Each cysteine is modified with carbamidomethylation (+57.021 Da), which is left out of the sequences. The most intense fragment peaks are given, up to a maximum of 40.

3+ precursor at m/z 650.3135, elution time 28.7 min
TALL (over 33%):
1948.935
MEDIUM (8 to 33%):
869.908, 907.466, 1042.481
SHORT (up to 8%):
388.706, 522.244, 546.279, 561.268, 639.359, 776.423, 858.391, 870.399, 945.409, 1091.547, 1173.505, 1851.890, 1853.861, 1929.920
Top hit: PLDTVLHMPSPAEEEQR
Chance of being right: 99%
Mods: none
Formula: C83H133N23O29S
Theoretical neutral mass: 1947.9360 Da
Precursor mass error: -8.9 ppm
Share of listed intensity explained: 93%
Protein match: Uncharacterized protein (PDIGIT_LOCUS6800, A0A9W4UCM3)
Location: 146-162
Observed mass: 1947.919 Da
Residues whose order the peaks leave open: D3-L6, P11-E13, E14-R17
Peak identities: 561.268 -> y(4), 858.391 -> y(7), 945.409 -> y(8), 1042.481 -> y(9), 1173.505 -> y(10), 869.908 -> y(15)^2, 1851.890 -> y(16), 639.359 -> b(6), 776.423 -> b(7), 907.466 -> b(8), 1091.547 -> b(10), 546.279 -> b(10)^2, 1948.935 -> parent

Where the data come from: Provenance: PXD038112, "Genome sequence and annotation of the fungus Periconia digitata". The sample analysed here came from Periconia digitata. Sample details: strain: Y3 (CNCM I-4278); material: mycelium. The enzyme used for digestion was trypsin. Acquired on timsTOF Pro.